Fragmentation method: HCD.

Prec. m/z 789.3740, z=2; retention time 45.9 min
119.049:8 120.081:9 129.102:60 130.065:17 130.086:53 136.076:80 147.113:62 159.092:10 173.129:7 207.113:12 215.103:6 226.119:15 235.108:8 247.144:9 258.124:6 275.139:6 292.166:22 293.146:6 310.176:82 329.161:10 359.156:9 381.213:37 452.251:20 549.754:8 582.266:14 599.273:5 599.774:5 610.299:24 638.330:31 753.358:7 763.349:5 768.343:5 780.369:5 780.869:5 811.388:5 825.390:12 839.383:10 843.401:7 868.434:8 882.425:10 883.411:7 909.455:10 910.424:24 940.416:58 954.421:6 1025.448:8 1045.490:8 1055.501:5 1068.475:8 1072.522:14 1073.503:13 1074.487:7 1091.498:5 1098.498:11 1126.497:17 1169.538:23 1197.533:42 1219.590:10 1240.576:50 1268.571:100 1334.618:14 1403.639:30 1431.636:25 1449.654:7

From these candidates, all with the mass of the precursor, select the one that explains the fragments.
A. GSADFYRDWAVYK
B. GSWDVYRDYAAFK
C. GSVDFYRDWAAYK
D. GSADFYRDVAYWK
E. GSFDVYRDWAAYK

Option: C; peptide: GSVDFYRDWAAYK. Ion types: b and y; matched: 4 for A, 2 for B, 19 for C, 2 for D and 15 for E.

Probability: 99%
Peaks accounted for:
mz,ion
1268.571,b11
310.176,y2
136.076,imm Y
147.113,y1
129.102,y1-18
940.416,b8
130.086,y1-17
1240.576,a11
1197.533,b10
381.213,y3
638.330,y5
1403.639,a12
1431.636,b12
610.299,y9(2+)
1169.538,a10
292.166,y2-18
452.251,y4
1126.497,b9
226.119,b3-18
1334.618,y10
582.266,int DFYR
1072.522,y8
207.113,int AY-28
825.390,b7
1098.498,a9
1219.590,y9
329.161,int WAA
159.092,imm W
909.455,y7
359.156,b4
120.081,imm F
235.108,int AY
753.358,y6
215.103,int VD
293.146,y2-17
258.124,int WA
780.869,precursor-18(2+) isotope
599.774,b10(2+) isotope
599.273,b10(2+)
1055.501,y8-17
780.369,precursor-18(2+)